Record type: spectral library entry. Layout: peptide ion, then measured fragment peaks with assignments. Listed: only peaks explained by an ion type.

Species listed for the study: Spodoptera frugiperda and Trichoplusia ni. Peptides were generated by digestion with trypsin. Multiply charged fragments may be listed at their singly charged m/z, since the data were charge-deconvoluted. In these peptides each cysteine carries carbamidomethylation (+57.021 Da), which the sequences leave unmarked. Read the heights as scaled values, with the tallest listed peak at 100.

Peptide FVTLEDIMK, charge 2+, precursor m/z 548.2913
120.081 48 F immonium
129.102 4 y(1)-H2O
147.112 3 y(1)
187.145 8 internal TL-CO
201.124 3 internal VT
215.139 8 internal TL
219.149 74 a(2)
247.144 15 b(2)
278.154 8 y(2)
348.192 3 b(3)
358.161 4 internal LED
391.239 4 y(3)
459.208 16 internal TLED
506.269 6 y(4)
635.310 13 y(5)
748.390 11 y(6)
849.440 100 y(7)
948.511 10 y(8)
Estimated confidence: secure, 99%

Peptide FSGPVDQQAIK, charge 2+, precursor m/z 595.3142
120.081 66 F immonium
127.087 8 internal GP-CO
129.103 4 y(1)-H2O
130.087 5 y(1)-NH3
147.113 27 y(1)
155.082 18 internal GP
207.113 33 a(2)
217.100 6 b(2)-H2O
235.108 15 b(2)
244.092 6 internal DQ
260.197 7 y(2)
313.186 4 internal QAI
331.237 4 y(3)
443.188 7 internal DQQA
459.295 4 y(4)
478.265 23 y(9)^2+
587.352 17 y(5)
639.315 5 internal PVDQQA
702.379 90 y(6)
801.451 28 y(7)
898.502 100 y(8)
955.519 71 y(9)
1024.550 6 y(10)-H2O
1042.547 52 y(10)
1189.625 13 precursor
Estimated confidence: secure, 99%

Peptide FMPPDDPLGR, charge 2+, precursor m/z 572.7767
120.081 3 F immonium
175.119 2 y(1)
211.145 1 internal PL
251.121 12 a(2)
279.117 1 b(2)
425.167 6 internal PPDD
442.277 20 y(4)
557.308 2 y(5)
672.336 3 y(6)
769.385 39 y(7)
866.437 100 y(8)
Estimated confidence: secure, 99%

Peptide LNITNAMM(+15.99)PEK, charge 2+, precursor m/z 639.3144
129.103 47 y(1)-H2O
147.112 8 y(1)
200.141 22 a(2)
211.108 14 b(2)-NH3
228.134 100 b(2)
329.184 8 internal NIT
373.207 52 y(3)
520.242 8 y(4)
651.284 9 y(5)
722.325 11 y(6)
772.369 25 y(7)-CH4SO
836.366 36 y(7)
873.416 47 y(8)-CH4SO
937.411 65 y(8)
986.503 14 y(9)-CH4SO
Estimated confidence: probable, 90%
Also possible: LNITNAM(+15.99)MPEK - outside chance, 5%

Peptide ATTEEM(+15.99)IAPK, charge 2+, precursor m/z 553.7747
145.097 37 a(2)
147.113 10 y(1)
155.082 9 b(2)-H2O
173.092 28 b(2)
226.156 11 y(2)-H2O
244.166 79 y(2)
256.129 15 b(3)-H2O
315.203 33 y(3)
467.731 12 y(8)^2+
575.327 15 y(5)
640.370 16 y(6)-CH4SO
704.366 77 y(6)
769.408 17 y(7)-CH4SO
833.409 72 y(7)
870.455 54 y(8)-CH4SO
916.447 23 y(8)-H2O
934.458 100 y(8)
Estimated confidence: secure, 99%